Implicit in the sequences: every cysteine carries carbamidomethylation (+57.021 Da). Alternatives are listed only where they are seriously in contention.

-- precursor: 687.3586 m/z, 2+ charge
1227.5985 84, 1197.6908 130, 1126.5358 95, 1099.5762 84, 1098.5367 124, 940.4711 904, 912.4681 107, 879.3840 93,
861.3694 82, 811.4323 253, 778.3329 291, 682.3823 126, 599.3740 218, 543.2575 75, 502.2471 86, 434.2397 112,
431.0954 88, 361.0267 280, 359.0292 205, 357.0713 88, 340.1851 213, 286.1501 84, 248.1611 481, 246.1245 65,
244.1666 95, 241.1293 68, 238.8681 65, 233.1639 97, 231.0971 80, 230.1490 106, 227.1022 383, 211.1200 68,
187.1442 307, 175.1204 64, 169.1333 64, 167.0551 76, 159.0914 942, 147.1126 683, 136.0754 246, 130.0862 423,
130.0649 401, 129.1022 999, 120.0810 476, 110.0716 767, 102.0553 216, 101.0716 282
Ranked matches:
* REPVSLEEWTK	confident
Modifications: none
Elemental formula: C61H96N16O20
Theoretical neutral mass: 1372.6987 Da
Precursor mass error: +2.9 ppm
Intensity explained: 48%
Protein: TBC1 domain family member 15 (TBC1D15, Q8TC07)
Location: 314-324
Measured neutral mass: 1372.703 Da
Ions assigned:
1227.5985 84 b10, 1197.6908 130 ?, 1126.5358 95 ?, 1099.5762 84 ?, 1098.5367 124 ?, 940.4711 904 b8, 912.4681 107 ?, 879.3840 93 ?,
861.3694 82 ?, 811.4323 253 b7, 778.3329 291 ?, 682.3823 126 b6, 599.3740 218 ?, 543.2575 75 ?, 502.2471 86 ?, 434.2397 112 y3,
431.0954 88 ?, 361.0267 280 ?, 359.0292 205 ?, 357.0713 88 ?, 340.1851 213 ?, 286.1501 84 b2, 248.1611 481 y2, 246.1245 65 ?,
244.1666 95 ?, 241.1293 68 ?, 238.8681 65 ?, 233.1639 97 ?, 231.0971 80 ?, 230.1490 106 y2-H2O, 227.1022 383 ?, 211.1200 68 ?,
187.1442 307 ?, 175.1204 64 ?, 169.1333 64 ?, 167.0551 76 ?, 159.0914 942 imm(W), 147.1126 683 y1, 136.0754 246 ?, 130.0862 423 y1-NH3,
130.0649 401 ?, 129.1022 999 y1-H2O, 120.0810 476 ?, 110.0716 767 ?, 102.0553 216 imm(E), 101.0716 282 ?

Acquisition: This sample is of Homo sapiens origin. The sample: strain: HepG2; material: cells; genotype: FLAG-tagged Fam20C overexpression; extract: anti-FLAG immunoprecipitation, in-gel digest. Proteins were proteolysed with trypsin. Spectra were recorded on Q Exactive using HCD fragmentation.